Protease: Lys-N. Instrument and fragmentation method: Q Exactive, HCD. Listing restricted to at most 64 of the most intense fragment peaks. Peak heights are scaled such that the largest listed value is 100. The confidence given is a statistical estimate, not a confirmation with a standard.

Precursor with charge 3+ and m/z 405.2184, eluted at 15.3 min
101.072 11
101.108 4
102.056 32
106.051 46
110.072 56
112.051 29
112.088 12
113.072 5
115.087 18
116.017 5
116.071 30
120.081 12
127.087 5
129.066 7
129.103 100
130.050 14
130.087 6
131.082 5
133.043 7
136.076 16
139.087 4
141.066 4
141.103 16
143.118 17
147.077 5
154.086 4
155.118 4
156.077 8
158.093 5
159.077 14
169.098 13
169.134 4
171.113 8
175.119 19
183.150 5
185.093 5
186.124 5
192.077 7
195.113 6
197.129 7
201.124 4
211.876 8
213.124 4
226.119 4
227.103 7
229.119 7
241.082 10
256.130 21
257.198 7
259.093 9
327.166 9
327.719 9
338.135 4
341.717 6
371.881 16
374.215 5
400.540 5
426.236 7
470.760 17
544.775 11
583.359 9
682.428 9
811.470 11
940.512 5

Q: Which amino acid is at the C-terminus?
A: That is serine (S).

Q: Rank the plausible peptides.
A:
1. KKPASAVEEPAS	almost certain

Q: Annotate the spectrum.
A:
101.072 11 unassigned
101.108 4 a1+
102.056 32 Imm-E
106.051 46 y1+
110.072 56 unassigned
112.051 29 unassigned
112.088 12 unassigned
113.072 5 unassigned
115.087 18 unassigned
116.017 5 unassigned
116.071 30 unassigned
120.081 12 unassigned
127.087 5 unassigned
129.066 7 unassigned
129.103 100 b2++
130.050 14 unassigned
130.087 6 unassigned
131.082 5 unassigned
133.043 7 unassigned
136.076 16 unassigned
139.087 4 unassigned
141.066 4 unassigned
141.103 16 unassigned
143.118 17 unassigned
147.077 5 unassigned
154.086 4 unassigned
155.118 4 unassigned
156.077 8 unassigned
158.093 5 unassigned
159.077 14 y2-H2O+
169.098 13 unassigned
169.134 4 unassigned
171.113 8 unassigned
175.119 19 unassigned
183.150 5 unassigned
185.093 5 unassigned
186.124 5 unassigned
192.077 7 unassigned
195.113 6 unassigned
197.129 7 unassigned
201.124 4 unassigned
211.876 8 unassigned
213.124 4 unassigned
226.119 4 unassigned
227.103 7 unassigned
229.119 7 unassigned
241.082 10 unassigned
256.130 21 y3-H2O+
257.198 7 b2+
259.093 9 unassigned
327.166 9 PASA internal
327.719 9 unassigned
338.135 4 unassigned
341.717 6 b7++
371.881 16 unassigned
374.215 5 unassigned
400.540 5 unassigned
426.236 7 PASAV internal
470.760 17 b9++
544.775 11 unassigned
583.359 9 b6+
682.428 9 b7+
811.470 11 b8+
940.512 5 b9+

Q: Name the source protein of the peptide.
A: Ig-like domain-containing protein (BOX15_Mlig034205g7, A0A267DVG5), residues 692 to 703.

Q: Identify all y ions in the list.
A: y1.

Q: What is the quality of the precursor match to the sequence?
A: From the calculated m/z, 405.2189, an error of -1.4 ppm follows.